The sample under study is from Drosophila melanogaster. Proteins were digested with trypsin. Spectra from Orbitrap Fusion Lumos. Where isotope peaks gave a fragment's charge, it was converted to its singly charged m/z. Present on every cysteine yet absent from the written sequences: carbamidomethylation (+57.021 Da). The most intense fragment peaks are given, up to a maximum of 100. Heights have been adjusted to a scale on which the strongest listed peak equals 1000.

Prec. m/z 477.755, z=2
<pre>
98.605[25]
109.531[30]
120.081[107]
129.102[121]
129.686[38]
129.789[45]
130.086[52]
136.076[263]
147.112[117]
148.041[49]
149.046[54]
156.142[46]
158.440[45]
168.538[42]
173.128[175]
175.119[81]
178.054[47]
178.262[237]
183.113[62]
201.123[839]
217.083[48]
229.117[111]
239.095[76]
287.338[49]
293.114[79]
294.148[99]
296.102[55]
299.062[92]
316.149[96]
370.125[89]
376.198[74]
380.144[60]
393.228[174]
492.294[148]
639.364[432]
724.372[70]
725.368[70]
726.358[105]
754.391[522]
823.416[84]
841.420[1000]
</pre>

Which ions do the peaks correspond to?
y1 +R 175.119, y3 +FA 393.228, y4 +V 492.294, y5 +F 639.364, y6 +D 754.391, y7 +S 841.420, b2 +IS 201.123, b3 +D 316.149, y3-NH3 376.198, y7-H2O 823.416, b2-H2O 183.113, a2 173.128, imm(F) 120.081

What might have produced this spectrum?
ISDFVFAR
How sure: 99%
Runners-up: none found

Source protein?
ALG-2 interacting protein X (ALiX, Q9VB05), residues 691 to 698.

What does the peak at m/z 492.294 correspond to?
Assignment for m/z 492.294: y4, i.e. the last 4 residues (VFAR), charge 1+.